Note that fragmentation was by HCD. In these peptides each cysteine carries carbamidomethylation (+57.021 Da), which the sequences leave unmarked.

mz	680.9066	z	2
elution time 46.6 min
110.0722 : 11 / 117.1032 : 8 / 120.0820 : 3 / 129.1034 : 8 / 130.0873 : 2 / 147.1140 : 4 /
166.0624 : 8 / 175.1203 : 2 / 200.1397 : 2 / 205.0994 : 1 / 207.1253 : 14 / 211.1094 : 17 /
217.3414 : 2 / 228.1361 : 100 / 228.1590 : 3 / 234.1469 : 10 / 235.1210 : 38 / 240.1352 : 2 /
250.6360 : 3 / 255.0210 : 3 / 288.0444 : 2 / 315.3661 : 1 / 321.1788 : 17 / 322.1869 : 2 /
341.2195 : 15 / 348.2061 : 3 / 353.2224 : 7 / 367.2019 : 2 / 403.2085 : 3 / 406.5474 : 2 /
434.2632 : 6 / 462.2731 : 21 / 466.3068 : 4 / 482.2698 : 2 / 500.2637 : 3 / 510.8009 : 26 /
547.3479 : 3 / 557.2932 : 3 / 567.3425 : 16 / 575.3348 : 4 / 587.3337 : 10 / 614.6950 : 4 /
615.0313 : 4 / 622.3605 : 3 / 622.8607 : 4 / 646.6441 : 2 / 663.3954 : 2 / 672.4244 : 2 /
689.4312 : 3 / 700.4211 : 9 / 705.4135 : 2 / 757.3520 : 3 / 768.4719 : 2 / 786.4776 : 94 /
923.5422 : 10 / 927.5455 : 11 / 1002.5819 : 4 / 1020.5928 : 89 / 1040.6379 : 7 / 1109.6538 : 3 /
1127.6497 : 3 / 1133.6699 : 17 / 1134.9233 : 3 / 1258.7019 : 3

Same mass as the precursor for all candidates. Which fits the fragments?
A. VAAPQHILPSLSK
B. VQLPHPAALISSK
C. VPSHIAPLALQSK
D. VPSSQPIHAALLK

Option B. b and y ion matches: 5 for A, 19 for B, 3 for C and 1 for D.

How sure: very high
Annotation: 110.0722 (H immonium); 129.1034 (y(1)-H2O); 130.0873 (y(1)-NH3); 147.1140 (y(1)); 200.1397 (a(2)); 207.1253 (int PH-CO); 211.1094 (b(2)-NH3); 228.1361 (b(2)); 234.1469 (y(2)); 235.1210 (int PH); 240.1352 (int PAA); 321.1788 (y(3)); 341.2195 (b(3)); 348.2061 (int LPH); 353.2224 (int PAAL); 434.2632 (y(4)); 462.2731 (y(9)^2); 466.3068 (int PAALI); 510.8009 (y(10)^2); 547.3479 (y(5)); 567.3425 (y(11)^2); 575.3348 (b(5)); 587.3337 (int PHPAAL); 622.3605 (y(12)-H2O^2); 622.8607 (y(12)-NH3^2); 689.4312 (y(7)); 768.4719 (y(8)-H2O); 786.4776 (y(8)); 923.5422 (y(9)); 927.5455 (b(9)); 1002.5819 (y(10)-H2O); 1020.5928 (y(10)); 1040.6379 (b(10)); 1109.6538 (b(11)-H2O); 1127.6497 (b(11)); 1133.6699 (y(11))